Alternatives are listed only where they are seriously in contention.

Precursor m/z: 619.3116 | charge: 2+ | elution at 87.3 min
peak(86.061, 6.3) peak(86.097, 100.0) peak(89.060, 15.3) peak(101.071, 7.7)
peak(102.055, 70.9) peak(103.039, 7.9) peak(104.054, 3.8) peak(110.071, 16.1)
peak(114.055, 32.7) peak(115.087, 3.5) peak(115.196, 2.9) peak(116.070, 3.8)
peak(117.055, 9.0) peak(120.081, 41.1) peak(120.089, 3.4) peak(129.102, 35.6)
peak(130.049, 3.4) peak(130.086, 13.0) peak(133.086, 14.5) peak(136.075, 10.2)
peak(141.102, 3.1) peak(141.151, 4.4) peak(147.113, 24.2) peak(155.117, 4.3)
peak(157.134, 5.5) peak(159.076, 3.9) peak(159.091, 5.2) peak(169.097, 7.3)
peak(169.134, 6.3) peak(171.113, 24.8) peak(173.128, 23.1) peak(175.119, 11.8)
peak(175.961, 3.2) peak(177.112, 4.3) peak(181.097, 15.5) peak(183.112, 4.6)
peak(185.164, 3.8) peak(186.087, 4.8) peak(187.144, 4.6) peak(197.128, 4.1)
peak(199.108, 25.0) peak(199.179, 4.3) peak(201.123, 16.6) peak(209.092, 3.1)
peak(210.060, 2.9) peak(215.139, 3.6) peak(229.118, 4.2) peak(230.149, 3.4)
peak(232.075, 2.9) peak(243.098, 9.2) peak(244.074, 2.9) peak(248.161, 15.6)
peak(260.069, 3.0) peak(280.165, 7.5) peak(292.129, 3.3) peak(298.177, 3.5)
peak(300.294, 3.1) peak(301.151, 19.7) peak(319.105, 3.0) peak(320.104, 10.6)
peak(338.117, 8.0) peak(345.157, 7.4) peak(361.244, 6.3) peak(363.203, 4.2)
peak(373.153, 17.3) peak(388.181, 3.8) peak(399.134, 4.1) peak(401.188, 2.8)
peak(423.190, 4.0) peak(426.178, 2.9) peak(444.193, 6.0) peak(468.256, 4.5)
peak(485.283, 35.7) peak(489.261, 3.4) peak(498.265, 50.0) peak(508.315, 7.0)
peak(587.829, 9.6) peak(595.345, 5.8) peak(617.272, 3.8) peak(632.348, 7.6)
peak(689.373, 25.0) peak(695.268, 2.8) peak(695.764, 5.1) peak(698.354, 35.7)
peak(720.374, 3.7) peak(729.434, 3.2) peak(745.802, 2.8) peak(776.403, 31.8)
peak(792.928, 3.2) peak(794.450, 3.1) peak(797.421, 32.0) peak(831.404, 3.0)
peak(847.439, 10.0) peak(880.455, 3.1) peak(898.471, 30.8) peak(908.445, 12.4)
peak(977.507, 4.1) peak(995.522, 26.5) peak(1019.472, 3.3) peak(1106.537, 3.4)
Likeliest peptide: [Acetyl]-AEPTVCSFLTK (confidence 99%)
Calculated mass: 1236.6060 Da
Mass error: +2.1 ppm
Bond coverage: 10 of 10
Protein: Zinc finger CCCH-type antiviral protein 1-like (ZC3HAV1L, Q96H79)
Position in protein: 2-12
Precursor neutral mass: 1236.609 Da
Explained peaks: 86.097 -> immonium L/I | 102.055 -> immonium E | 498.265 -> y(9)++ | 120.081 -> immonium F | 698.354 -> y(6)+ | 129.102 -> y(1)-H2O+ | 114.055 -> b(1)+ | 797.421 -> y(7)+ | 898.471 -> y(8)+ | 995.522 -> y(9)+ | 147.113 -> y(1)+ | 248.161 -> y(2)+ | 130.086 -> y(1)-NH3+ | 320.104 -> internal-CSF-H2O | 243.098 -> b(2)+ | 338.117 -> internal-CSF | 508.315 -> y(4)+ | 361.244 -> y(3)+ | 86.061 -> a(1)+ | 595.345 -> y(5)+ | 977.507 -> y(9)-H2O+ | 423.190 -> b(4)-H2O+ | 298.177 -> y(5)++ | 230.149 -> y(2)-H2O+ | 489.261 -> y(9)-H2O++ | 880.455 -> y(8)-H2O+ | 401.188 -> internal-PTVC

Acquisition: The material is from Homo sapiens. The sample: strain: HEK293; material: cell lysate; extract: GFP-Trap affinity pull-down. Proteolysis: trypsin. Instrument: Q Exactive HF-X; fragmentation: HCD.